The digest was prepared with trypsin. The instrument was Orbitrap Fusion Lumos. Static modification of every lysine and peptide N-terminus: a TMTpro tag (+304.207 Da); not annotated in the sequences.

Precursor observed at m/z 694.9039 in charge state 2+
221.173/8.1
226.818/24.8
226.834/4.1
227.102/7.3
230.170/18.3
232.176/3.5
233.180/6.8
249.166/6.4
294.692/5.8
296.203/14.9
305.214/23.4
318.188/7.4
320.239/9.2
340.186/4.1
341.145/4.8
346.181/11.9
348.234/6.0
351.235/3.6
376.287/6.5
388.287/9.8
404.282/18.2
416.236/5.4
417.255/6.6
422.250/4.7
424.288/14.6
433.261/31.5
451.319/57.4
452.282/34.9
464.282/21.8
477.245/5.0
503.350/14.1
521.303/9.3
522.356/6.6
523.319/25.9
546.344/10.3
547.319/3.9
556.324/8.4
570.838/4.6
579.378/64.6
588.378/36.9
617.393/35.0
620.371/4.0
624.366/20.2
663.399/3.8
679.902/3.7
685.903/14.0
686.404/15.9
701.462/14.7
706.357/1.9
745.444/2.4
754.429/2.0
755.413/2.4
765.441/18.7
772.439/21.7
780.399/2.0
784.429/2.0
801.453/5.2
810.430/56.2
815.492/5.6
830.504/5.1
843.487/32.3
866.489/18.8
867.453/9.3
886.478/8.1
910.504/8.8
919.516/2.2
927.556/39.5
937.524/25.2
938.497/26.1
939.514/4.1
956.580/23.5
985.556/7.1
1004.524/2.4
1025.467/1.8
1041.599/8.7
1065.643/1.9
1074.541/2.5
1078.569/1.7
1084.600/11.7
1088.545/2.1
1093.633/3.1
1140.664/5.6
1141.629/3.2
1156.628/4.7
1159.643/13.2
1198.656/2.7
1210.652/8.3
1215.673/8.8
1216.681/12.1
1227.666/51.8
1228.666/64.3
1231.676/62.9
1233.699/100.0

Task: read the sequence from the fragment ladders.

The neutral mass calculated from the precursor m/z 694.9039 and charge 2+ is 1387.793 Da.

y ladder as read from the C-terminus, with water plus a proton (19.018) as the base:
y1 451.319: +432.301 = K(+304.21)
y2 522.356: +71.037 = A
y3 579.378: +57.022 = G
y(n) 765.441: +186.063 = perhaps W, or A + D, or E + G (order unknown)
y(n) 866.489: +101.048 = T
y(n) 937.524: +71.035 = A
From the final y ion to the whole peptide (MH+): 451.28 = F with the terminal +304.21

From the N-terminus, the b series, with one proton (1.007) as its origin:
b1 452.282: +451.275 = F with the terminal +304.21
b2 523.319: +71.037 = A
b3 624.366: +101.047 = T
b(n) 810.430: +186.064 = perhaps W, or A + D, or E + G (order unknown)
b(n) 867.453: +57.023 = G
b(n) 938.497: +71.044 = A
From the end of the b ladder to the whole peptide (MH+, less water): 432.29 = K(+304.21)

These singly charged ions give only part of the sequence: FAT<gap 186.064>GAK.

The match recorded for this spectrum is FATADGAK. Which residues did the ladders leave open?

The gap of 186.064 is AD, calculated 186.064.
Its calculated mass is 1387.796 Da, and the precursor gives 1387.793.

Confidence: confident
Peak assignments: 305.214 = tag ion, 424.288 = a1, 451.319 = y1, 452.282 = b1, 522.356 = y2, 523.319 = b2, 579.378 = y3, 624.366 = b3, 685.903 = parent-H2O++, 686.404 = parent-H2O++ isotope, 765.441 = y5, 810.430 = b5, 866.489 = y6, 867.453 = b6, 919.516 = y7-H2O, 937.524 = y7, 938.497 = b7